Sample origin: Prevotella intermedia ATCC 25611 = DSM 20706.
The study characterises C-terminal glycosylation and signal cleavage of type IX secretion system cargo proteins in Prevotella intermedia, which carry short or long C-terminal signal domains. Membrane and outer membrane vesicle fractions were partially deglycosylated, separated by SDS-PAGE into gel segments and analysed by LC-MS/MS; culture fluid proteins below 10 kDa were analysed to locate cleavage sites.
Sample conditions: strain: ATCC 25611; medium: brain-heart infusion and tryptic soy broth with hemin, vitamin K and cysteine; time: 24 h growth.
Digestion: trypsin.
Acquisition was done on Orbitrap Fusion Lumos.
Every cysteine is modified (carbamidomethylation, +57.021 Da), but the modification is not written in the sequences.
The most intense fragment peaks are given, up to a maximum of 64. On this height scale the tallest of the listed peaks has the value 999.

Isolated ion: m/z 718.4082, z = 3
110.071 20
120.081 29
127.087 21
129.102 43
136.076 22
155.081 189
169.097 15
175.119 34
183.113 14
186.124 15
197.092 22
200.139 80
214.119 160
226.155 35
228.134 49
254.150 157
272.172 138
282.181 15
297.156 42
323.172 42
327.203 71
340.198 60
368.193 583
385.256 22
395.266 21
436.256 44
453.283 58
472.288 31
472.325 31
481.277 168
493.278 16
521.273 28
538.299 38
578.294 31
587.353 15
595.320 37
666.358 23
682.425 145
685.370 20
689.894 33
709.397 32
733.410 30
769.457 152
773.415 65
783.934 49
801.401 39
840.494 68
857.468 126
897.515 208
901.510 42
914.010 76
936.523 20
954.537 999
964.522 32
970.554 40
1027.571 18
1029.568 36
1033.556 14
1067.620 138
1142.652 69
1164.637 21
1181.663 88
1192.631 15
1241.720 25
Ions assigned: 175.119 (y1+ +R); 472.325 (y4+ +AIL); 773.415 (y7+ +GED); 901.510 (y8+ +K); 1029.568 (y9+ +Q); 1142.652 (y10+ +L); 1241.720 (y11+ +V); 689.894 (y12++ +H); 733.410 (y13++ +S); 857.468 (y15++ +FT); 914.010 (y16++ +L); 970.554 (y17++ +L); 1027.571 (y18++ +N); 214.119 (b2+ +VN); 327.203 (b3+ +L); 587.353 (b5+ +LF); 783.934 (b14++); 197.092 (b2-NH3+); 186.124 (a2+); 110.071 (imm H); 120.081 (imm F)
Call: VNLLFTSHVLQKGEDAILR
Probability correct: 99%
Modifications: none
Theoretical neutral mass: 2152.2004 Da
Share of listed intensity explained: 20%
Bonds covered: 15 of 18
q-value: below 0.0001
Neutral mass: 2152.203 Da